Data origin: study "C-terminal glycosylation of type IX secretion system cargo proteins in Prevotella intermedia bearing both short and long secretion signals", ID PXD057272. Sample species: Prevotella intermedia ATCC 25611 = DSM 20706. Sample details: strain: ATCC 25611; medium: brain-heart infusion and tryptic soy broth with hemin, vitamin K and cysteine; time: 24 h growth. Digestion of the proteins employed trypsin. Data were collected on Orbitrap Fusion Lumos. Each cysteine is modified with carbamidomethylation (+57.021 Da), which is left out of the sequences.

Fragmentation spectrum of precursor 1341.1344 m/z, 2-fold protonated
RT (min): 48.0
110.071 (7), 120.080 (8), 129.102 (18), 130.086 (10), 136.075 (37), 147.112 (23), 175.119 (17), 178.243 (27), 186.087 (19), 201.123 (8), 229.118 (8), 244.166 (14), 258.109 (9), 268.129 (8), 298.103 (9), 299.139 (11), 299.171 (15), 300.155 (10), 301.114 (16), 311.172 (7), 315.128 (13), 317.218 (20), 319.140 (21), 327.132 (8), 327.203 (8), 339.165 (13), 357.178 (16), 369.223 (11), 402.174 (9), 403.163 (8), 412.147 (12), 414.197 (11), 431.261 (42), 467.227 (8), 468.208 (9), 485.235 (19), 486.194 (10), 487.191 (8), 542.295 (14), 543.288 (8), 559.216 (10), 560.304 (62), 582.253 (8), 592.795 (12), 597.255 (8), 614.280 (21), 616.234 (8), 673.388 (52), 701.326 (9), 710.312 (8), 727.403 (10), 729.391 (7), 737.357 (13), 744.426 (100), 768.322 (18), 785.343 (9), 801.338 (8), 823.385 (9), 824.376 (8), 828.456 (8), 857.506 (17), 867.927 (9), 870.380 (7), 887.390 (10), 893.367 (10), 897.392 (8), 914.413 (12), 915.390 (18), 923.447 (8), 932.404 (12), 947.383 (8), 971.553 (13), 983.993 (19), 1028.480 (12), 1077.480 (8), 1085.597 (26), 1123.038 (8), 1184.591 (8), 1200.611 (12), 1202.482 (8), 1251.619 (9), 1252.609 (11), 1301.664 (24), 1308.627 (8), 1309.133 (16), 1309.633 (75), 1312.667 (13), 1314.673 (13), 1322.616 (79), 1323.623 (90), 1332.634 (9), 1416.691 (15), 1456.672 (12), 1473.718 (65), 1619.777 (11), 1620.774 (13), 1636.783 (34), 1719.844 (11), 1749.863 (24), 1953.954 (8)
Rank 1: ADLGQENGFLYGDTDNNIAIENGLK
Estimated confidence: very strong
Modifications: none; Elemental formula: C115H177N31O43; Precursor error: -2.8 ppm; Intensity explained: 55%; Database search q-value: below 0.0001; Observed mass: 2680.254 Da; Order not shown by the fragments: A1-L3, G23-L24
Peaks accounted for: 120.080 is immonium F; 129.102 is y1-H2O; 130.086 is y1-NH3; 136.075 is immonium Y; 147.112 is y1; 186.087 is internal GQ; 201.123 is internal DL-CO; 229.118 is internal DL; 258.109 is internal QE; 299.171 is internal LGQ; 300.155 is b3; 301.114 is internal ENG; 315.128 is internal GQE; 317.218 is y3; 319.140 is internal NGF; 339.165 is b4-H2O; 357.178 is b4; 414.197 is internal DLGQ; 431.261 is y4; 467.227 is b5-H2O; 468.208 is b5-NH3; 485.235 is b5; 542.295 is y5-H2O; 560.304 is y5; 597.255 is b6-NH3; 614.280 is b6; 673.388 is y6; 710.312 is b7-H2O; 727.403 is y7-NH3; 737.357 is y14^2; 744.426 is y7; 768.322 is b8-NH3; 785.343 is b8; 857.506 is y8; 915.390 is b9-NH3; 932.404 is b9; 971.553 is y9; 1085.597 is y10; 1200.611 is y11; 1301.664 is y12; 1332.634 is precursor-NH3^2; 1416.691 is y13; 1473.718 is y14; 1636.783 is y15; 1749.863 is y16; 1953.954 is y18